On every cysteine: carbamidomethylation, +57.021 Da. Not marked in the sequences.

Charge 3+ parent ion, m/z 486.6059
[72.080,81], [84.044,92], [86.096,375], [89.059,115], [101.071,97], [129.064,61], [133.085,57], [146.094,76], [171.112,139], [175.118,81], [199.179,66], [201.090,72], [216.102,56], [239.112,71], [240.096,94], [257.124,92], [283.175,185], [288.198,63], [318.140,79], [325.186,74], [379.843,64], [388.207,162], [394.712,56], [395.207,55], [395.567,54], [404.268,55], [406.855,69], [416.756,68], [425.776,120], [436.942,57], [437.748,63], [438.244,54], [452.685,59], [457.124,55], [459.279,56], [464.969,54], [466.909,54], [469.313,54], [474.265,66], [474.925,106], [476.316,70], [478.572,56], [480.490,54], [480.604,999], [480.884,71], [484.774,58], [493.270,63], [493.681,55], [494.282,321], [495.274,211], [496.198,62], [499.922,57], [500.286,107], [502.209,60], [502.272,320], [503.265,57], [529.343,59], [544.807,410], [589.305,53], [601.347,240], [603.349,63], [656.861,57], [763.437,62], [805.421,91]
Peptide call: QQLTLVEVRSER, probability 0.99
Modified residues: none; Error: -2.7 ppm; Intensity explained: 45%; Cleavages seen: 5 of 11; Neutral mass: 1456.796 Da
Peak identities: 72.080 (V immonium), 84.044 (E-H2O immonium), 86.096 (L/I immonium), 101.071 (a1), 175.118 (y1), 239.112 (b2-H2O), 240.096 (b2-NH3), 257.124 (b2), 388.207 (y6^2+), 480.604 (precursor-H2O^3+), 494.282 (y8^2+), 544.807 (y9^2+), 601.347 (y10^2+), 656.861 (y11-NH3^2+)

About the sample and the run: Digestion was done with trypsin. Precursors were fragmented using CID.